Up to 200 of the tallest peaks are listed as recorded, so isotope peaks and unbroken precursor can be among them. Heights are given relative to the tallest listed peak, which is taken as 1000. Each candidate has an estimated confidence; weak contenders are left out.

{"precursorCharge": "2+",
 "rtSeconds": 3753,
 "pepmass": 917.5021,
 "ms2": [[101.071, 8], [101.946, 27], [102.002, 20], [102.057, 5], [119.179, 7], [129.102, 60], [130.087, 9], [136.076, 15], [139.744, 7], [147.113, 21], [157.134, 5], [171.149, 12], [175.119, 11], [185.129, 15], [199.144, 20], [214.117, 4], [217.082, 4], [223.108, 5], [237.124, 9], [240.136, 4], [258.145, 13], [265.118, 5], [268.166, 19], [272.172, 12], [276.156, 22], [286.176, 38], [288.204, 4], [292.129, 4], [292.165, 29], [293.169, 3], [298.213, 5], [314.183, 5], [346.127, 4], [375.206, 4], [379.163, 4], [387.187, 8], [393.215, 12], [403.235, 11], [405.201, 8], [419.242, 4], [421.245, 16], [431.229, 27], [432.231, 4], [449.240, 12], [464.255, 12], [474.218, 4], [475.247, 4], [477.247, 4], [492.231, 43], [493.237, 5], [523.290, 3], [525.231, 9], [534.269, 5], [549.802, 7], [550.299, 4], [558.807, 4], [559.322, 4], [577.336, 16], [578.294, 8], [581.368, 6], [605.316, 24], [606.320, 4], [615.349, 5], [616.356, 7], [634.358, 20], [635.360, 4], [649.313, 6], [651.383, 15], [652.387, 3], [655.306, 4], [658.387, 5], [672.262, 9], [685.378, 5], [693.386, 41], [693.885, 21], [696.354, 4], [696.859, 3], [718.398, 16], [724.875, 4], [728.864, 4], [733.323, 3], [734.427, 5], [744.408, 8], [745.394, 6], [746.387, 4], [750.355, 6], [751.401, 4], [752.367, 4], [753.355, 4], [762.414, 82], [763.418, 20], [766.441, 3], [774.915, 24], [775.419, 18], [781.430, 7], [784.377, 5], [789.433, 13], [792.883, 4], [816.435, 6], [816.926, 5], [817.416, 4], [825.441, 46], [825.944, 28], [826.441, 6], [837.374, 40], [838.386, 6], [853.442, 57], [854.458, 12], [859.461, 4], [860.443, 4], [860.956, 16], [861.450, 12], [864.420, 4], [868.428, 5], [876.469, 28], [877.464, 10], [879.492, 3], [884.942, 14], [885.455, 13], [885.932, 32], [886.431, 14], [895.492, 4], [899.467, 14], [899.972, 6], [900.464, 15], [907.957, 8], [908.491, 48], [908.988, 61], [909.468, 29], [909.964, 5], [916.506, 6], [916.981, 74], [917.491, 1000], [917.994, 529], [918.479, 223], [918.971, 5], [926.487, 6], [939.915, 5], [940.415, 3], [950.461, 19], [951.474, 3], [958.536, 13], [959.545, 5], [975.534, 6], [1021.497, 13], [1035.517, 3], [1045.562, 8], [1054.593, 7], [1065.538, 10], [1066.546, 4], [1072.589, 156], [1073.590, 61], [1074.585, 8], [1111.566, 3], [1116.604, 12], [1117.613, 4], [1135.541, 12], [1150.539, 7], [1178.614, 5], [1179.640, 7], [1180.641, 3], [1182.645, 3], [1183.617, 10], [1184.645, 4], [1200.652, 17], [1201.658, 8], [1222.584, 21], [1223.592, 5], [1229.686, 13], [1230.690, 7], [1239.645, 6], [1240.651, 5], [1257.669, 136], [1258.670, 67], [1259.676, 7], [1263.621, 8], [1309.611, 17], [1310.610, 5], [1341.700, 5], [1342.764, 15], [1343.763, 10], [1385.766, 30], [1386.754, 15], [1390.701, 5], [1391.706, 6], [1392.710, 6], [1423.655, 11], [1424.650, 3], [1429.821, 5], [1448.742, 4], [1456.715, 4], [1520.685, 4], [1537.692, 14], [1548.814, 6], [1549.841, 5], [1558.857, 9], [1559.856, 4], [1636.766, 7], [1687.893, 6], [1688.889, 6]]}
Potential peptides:
1. LATYKGQPVSALLSEEK (confidence 0.99)
Chemical formula: C82H136N20O27 | Monoisotopic mass: 1832.9884 Da | Error: +0.7 ppm | Source protein: Malate dehydrogenase (mdh, A0A412NWD7) | Location: 187-203 | Protein's organism: Bacteroides intestinalis | Observed mass: 1832.990 Da | Order not fixed by the main ion series: none
Ions assigned:
- 101.071: Imm-Q
- 129.102: y1-18
- 130.087: y1-17
- 136.076: Imm-Y
- 147.113: y1
- 157.134: a2
- 185.129: b2
- 217.082: internal SE
- 237.124: internal TY-28
- 258.145: y2-18
- 265.118: internal TY
- 268.166: b3-18
- 276.156: y2
- 286.176: b3
- 292.165: internal YK
- 293.169: internal YK M+1
- 314.183: internal KGQ
- 346.127: internal SEE
- 375.206: internal TYK-18
- 387.187: y3-18
- 393.215: internal TYK
- 405.201: y3
- 421.245: a4
- 431.229: b4-18
- 432.231: b4-18 M+1
- 449.240: b4
- 474.218: y4-18
- 477.247: internal YKGQ
- 492.231: y4
- 493.237: y4 M+1
- 523.290: b10^2
- 549.802: b11-18^2
- 550.299: b11-18^2 M+1
- 558.807: b11^2
- 559.322: b5-18
- 577.336: b5
- 581.368: internal PVSALL
- 605.316: y5
- 606.320: y5 M+1
- 615.349: b12^2
- 634.358: b6
- 635.360: b6 M+1
- 693.386: y13^2
- 693.885: y13^2 M+1
- 718.398: y6
- 744.408: b7-18
- 745.394: b7-17
- 762.414: b7
- 763.418: b7 M+1
- 774.915: y14^2
- 775.419: y14^2 M+1
- 789.433: y7
- 816.435: y15-18^2
- 816.926: y15-17^2
- 825.441: y15^2
- 825.944: y15^2 M+1
- 826.441: y15^2 M+2
- 859.461: b8
- 860.956: y16^2
- 861.450: y16^2 M+1
- 876.469: y8
- 908.491: precursor-18^2
- 908.988: precursor-17^2
- 958.536: b9
- 959.545: b9 M+1
- 975.534: y9
- 1045.562: b10
- 1072.589: y10
- 1073.590: y10 M+1
- 1074.585: y10 M+2
- 1116.604: b11
- 1117.613: b11 M+1
- 1182.645: y11-18
- 1183.617: y11-17
- 1200.652: y11
- 1201.658: y11 M+1
- 1229.686: b12
- 1230.690: b12 M+1
- 1257.669: y12
- 1258.670: y12 M+1
- 1259.676: y12 M+2
- 1342.764: b13
- 1343.763: b13 M+1
- 1385.766: y13
- 1548.814: y14
- 1558.857: b15
- 1559.856: b15 M+1
- 1687.893: b16
- 1688.889: b16 M+1
Looks chimeric with: VVVNNSSNAISTDDMIR (2+), giving y1 175.119, b2 199.144, y2 288.204, b3 298.213, y3 419.242, y4 534.269, y7 837.374, y8 950.461, y9 1021.497, y10 1135.541, y12 1309.611, y13 1423.655, y14 1537.692, y15 1636.766

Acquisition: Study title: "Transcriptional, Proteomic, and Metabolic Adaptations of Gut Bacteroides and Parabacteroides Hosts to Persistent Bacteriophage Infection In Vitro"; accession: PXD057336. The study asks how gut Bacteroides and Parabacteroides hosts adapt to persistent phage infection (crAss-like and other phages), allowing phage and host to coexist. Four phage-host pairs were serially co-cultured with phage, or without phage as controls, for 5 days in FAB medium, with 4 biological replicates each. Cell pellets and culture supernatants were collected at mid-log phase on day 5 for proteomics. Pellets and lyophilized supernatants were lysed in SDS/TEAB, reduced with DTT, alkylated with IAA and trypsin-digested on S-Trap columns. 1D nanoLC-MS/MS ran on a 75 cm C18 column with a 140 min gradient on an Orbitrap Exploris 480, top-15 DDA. The protein sample was treated with trypsin for digestion. Acquisition: HCD on Orbitrap Exploris 480.